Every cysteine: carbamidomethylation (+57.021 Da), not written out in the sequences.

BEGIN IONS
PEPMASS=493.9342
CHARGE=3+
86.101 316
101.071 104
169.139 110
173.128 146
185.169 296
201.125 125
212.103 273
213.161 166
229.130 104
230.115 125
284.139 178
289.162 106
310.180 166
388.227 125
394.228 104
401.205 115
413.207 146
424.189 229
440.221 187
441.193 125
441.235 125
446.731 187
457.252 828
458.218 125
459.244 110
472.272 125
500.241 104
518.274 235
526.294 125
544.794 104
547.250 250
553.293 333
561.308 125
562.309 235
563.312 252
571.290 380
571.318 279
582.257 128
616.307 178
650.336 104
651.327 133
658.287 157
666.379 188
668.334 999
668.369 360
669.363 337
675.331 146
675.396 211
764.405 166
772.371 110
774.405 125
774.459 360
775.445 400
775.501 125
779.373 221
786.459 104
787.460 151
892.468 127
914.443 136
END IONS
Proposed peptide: QTEVLLQPNPNAR
Confidence in the match: near certain
Runners-up: none
PTMs: none; Formula: C63H106N20O21; Precursor mass error: -2.3 ppm; Backbone bonds with an ion: 6 of 12; Precursor neutral mass: 1478.781 Da
Peak identities: 668.334 y6, 457.252 y4, 571.290 y5, 553.293 b5-H2O, 571.318 b5, 212.103 b2-H2O, 779.373 y7-NH3, 666.379 b6-H2O, 440.221 b4-H2O, 446.731 y8-NH3²⁺, 651.327 y6-NH3, 892.468 b8-NH3, 441.193 b4-NH3, 230.115 b2, 458.218 b4, 229.130 y4²⁺, 101.071 a1

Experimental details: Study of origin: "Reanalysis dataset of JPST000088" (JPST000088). The sample is from Homo sapiens. Digestion protease: trypsin. The measurements were made on TripleTOF 5600.